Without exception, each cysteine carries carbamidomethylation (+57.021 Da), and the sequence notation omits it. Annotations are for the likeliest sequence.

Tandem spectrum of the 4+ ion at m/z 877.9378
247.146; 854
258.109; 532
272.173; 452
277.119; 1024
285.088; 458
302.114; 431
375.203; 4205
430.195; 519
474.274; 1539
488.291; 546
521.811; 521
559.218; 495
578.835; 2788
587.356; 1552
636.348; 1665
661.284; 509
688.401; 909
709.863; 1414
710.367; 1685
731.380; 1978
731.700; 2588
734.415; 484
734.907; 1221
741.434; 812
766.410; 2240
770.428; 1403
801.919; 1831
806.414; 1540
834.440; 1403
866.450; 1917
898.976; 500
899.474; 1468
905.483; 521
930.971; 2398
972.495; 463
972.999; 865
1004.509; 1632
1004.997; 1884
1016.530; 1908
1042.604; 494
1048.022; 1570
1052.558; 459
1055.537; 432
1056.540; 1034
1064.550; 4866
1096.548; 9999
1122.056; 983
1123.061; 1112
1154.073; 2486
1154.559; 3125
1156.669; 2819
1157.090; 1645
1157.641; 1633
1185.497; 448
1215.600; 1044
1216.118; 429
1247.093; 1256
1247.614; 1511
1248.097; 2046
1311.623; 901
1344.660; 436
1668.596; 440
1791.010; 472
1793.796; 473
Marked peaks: 272.173 y2 +PR, 1042.604 y9, 521.811 y9++, 1156.669 y10 +N, 578.835 y10++, 636.348 y11++ +D, 709.863 y12++ +M(ox), 766.410 y13++ +L, 801.919 y14++ +A, 866.450 y15++ +E, 930.971 y16++ +E, 1004.509 y17++ +F, 1048.022 y18++ +S, 1096.548 y19++ +P, 1154.073 y20++ +D, 1247.093 y21++ +W, 1311.623 y22++ +E, 375.203 b3 +VQF, 474.274 b4 +V, 587.356 b5 +I, 688.401 b6 +T, 1016.530 b9 +AQE, 898.976 y16-CH4SO++, 1064.550 y19-CH4SO++, 1122.056 y20-CH4SO++, 741.434 b7-H2O, 247.146 FV internal, 258.109 QE internal, 277.119 FE internal, 302.114 WD internal, 430.195 TAQE internal, 488.291 QFVI internal, 559.218 QEWD internal, 661.284 PSFEEA internal, 710.367 y12++ isotope
Best candidate: VQFVITAQEWDPSFEEALM(ox)DNPSLAFVRPR, 99%
PTMs: oxidation on M19
Monoisotopic mass: 3507.7133 Da
Intensity explained: 65%
Bonds covered: 19 of 29
Protein: DNA repair protein XRCC1 (XRCC1, P18887)
Measured neutral mass: 3507.722 Da
Order not shown by the fragments: V1-F3, A7-Q8, P22-R28, P29-R30

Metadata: The specimen is from Homo sapiens. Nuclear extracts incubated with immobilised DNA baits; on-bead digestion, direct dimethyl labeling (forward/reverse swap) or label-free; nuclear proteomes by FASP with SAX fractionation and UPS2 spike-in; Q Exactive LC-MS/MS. Sample details: treatment: SP1 motif DNA; method: label-free; reduction/alkylation: TCEP and MMTS. enzyme=trypsin. Fragment ions were generated by HCD.